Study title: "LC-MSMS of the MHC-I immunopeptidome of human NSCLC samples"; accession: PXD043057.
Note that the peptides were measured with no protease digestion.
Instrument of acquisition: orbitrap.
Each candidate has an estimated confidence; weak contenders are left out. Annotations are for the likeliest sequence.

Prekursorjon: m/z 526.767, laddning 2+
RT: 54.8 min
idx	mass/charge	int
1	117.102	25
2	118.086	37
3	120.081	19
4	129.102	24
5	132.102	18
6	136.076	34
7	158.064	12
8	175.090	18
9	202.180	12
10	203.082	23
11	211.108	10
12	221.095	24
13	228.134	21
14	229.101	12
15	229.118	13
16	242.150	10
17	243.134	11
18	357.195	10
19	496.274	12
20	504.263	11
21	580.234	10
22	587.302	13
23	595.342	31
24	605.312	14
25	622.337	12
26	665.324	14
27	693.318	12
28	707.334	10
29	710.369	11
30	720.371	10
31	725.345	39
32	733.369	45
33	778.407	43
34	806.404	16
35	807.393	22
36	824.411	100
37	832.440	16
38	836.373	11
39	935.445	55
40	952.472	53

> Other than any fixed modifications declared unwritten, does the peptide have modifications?
Negative.

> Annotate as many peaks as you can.
118.086 [y1 +V], 221.095 [y2 +C], 357.195 [b3 +KPM], 504.263 [b4 +F], 605.312 [b5 +T], 733.369 [b6 +Q], 832.440 [b7 +V], 935.445 [b8 +C], 587.302 [b5-H2O], 120.081 [imm. F]

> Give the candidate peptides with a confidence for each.
1) KPMFTQVCV: firm, 99%

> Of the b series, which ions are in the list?
b3, b4, b5, b6, b7 and b8.

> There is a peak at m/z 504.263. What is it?
m/z 504.263 is assigned as b4, that is, the first 4 residues (KPMF), charge 1+.

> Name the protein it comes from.
LIM domain-binding protein 1 (LDB1, Q86U70), residues 170 to 178.